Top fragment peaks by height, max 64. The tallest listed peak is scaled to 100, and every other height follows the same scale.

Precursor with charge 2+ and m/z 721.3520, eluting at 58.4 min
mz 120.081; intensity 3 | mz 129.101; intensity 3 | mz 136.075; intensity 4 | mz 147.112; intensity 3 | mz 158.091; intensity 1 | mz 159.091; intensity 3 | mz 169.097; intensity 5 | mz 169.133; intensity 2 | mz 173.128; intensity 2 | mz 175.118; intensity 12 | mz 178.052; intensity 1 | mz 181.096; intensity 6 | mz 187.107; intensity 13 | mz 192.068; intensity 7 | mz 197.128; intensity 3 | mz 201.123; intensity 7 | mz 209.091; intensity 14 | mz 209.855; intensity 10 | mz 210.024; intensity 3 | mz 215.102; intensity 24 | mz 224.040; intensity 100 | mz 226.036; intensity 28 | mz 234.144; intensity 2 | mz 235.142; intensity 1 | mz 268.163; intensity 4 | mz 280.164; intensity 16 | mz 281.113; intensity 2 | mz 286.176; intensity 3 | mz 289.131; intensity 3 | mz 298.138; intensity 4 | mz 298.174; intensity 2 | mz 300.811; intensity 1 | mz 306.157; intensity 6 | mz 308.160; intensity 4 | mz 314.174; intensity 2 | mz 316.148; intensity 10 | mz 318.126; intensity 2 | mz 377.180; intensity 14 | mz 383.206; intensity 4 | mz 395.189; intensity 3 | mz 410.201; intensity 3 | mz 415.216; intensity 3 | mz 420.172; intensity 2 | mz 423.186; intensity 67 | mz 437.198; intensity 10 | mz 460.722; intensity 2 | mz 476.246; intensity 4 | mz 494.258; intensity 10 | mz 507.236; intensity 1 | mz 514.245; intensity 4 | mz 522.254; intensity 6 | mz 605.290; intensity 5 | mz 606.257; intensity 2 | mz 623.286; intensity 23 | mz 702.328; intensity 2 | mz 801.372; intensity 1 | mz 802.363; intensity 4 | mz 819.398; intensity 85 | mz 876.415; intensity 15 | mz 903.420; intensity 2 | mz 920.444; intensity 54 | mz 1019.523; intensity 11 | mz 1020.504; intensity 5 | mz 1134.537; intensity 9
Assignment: [-17.0265]-QPVDVTPVWMMR
Reliability: very strong
PTMs: cyclisation to pyroglutamate on the N-terminus | Molecular formula: C65H100N16O17S2 | Calculated monoisotopic mass: 1440.6894 Da | Error: +0.0 ppm | Intensity explained: 61% | Backbone bonds with an ion: 8 of 11 | Measured neutral mass: 1440.689 Da
Explained peaks: y1-NH3 = 158.09 | imm. W = 159.09 | internal-PV-CO = 169.13 | internal-VT-CO = 173.13 | y1 = 175.12 | a2 = 181.10 | internal-VD-CO = 187.11 | internal-PV = 197.13 | internal-VT = 201.12 | b2 = 209.09 | internal-VD = 215.10 | a3 = 280.16 | y2-NH3 = 289.13 | internal-DVT-H2O = 298.14 | internal-VTP = 298.17 | y2 = 306.16 | b3 = 308.16 | internal-DVT = 316.15 | internal-WM = 318.13 | internal-PVW = 383.21 | a4 = 395.19 | y6^2+ = 410.20 | internal-VDVT = 415.22 | y3-NH3 = 420.17 | b4 = 423.19 | y3 = 437.20 | y7^2+ = 460.72 | a5 = 494.26 | internal-PVWM = 514.25 | b5 = 522.25 | b6-H2O = 605.29 | y4-NH3 = 606.26 | y6-NH3 = 802.36 | y6 = 819.40 | y7-NH3 = 903.42 | y7 = 920.44 | y9 = 1134.54

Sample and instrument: The proteins underwent trypsin digestion. Data acquired on Q Exactive HF.